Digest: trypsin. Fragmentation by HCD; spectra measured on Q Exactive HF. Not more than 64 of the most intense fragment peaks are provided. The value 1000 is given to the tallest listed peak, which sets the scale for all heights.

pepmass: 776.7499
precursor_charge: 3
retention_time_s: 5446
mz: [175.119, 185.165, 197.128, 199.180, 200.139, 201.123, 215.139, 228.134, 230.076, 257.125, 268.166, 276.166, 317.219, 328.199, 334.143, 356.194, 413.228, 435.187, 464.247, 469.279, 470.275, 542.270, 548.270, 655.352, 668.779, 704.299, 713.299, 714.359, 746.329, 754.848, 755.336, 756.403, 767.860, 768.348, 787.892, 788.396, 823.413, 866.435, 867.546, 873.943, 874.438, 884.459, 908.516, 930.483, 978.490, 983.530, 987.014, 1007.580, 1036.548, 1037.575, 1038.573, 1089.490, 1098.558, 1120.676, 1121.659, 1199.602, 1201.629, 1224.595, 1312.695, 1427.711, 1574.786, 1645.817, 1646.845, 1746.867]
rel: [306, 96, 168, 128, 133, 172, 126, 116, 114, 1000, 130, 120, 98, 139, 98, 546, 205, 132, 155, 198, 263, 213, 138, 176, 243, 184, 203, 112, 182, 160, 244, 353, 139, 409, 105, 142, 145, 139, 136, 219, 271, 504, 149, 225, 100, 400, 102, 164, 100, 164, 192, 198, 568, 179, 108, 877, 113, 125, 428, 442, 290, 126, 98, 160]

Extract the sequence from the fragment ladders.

The precursor at m/z 776.7499 with charge 3+ has a neutral mass of 2327.228 Da.

The y-ion series, read from the C-terminus, with a start of 19.018 (water plus a proton):
y1 175.119: +156.101 = R
y2 276.166: +101.047 = T
y3 413.228: +137.062 = H
y4 542.270: +129.042 = E
y5 655.352: +113.082 = L/I
y6 756.403: +101.051 = T
y7 884.459: +128.056 = Q
y8 983.530: +99.071 = V
y9 1098.558: +115.028 = D
y10 1199.602: +101.044 = T
y11 1312.695: +113.093 = L/I
y12 1427.711: +115.016 = D
y13 1574.786: +147.075 = F
y14 1645.817: +71.031 = A
y15 1746.867: +101.050 = T
Final y -> MH+: 581.37 = an unassigned stretch

The b series goes from the N-terminus, and its starting value is a proton (1.007):
b 257.125: +256.118 = tentatively Q + Q
b 356.194: +99.069 = V
b 469.279: +113.085 = L/I

b 469.279 plus y 1746.867 differs from the neutral mass plus two protons by 113.10 = L/I

These singly charged ions give only part of the sequence: (256.118 Da)VLLTAFDLTDVQTLEHTR. L stands for leucine or isoleucine, which have the same mass.

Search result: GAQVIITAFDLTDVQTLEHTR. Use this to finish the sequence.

256.118 = GAQ (calculated 256.117)
Whole peptide: calculated 2327.212 Da, measured 2327.228.

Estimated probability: 0.99
Peak annotations:
| m/z | ion |
|---|---|
| 175.119 | y1 |
| 276.166 | y2 |
| 413.228 | y3 |
| 542.270 | y4 |
| 655.352 | y5 |
| 756.403 | y6 |
| 884.459 | y7 |
| 983.530 | y8 |
| 1098.558 | y9 |
| 1199.602 | y10 |
| 1312.695 | y11 |
| 1427.711 | y12 |
| 714.359 | y12++ |
| 1574.786 | y13 |
| 787.892 | y13++ |
| 1645.817 | y14 |
| 823.413 | y14++ |
| 1746.867 | y15 |
| 873.943 | y15++ |
| 930.483 | y16++ |
| 987.014 | y17++ |
| 1036.548 | y18++ |
| 257.125 | b3 |
| 356.194 | b4 |
| 469.279 | b5 |
| 866.435 | y7-H2O |
| 328.199 | a4 |
| 197.128 | internal-IT-H2O |
| 200.139 | internal-QV-CO |
| 215.139 | internal-IT |
| 228.134 | internal-QV |
| 334.143 | internal-AFD |
| 435.187 | internal-TAFD |
| 788.396 | y13++ isotope |
| 874.438 | y15++ isotope |